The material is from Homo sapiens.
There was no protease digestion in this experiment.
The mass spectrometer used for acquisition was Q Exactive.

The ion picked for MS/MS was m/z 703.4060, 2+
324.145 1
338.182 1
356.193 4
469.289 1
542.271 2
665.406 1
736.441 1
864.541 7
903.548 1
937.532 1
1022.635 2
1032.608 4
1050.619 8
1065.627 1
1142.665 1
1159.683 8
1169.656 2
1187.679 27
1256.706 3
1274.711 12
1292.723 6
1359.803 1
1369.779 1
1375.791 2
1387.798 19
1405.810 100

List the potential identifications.
SPRKPVAKWHSL
P(correct): 99%
Lower-ranked matches: n/a

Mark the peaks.
356.193  y3
542.271  y4
937.532  y8
1065.627  y9
469.289  b4
665.406  b6
736.441  b7
864.541  b8
1050.619  b9
1187.679  b10
1274.711  b11
338.182  y3-H2O
1032.608  b9-H2O
1169.656  b10-H2O
1256.706  b11-H2O
1159.683  a10
1405.810  p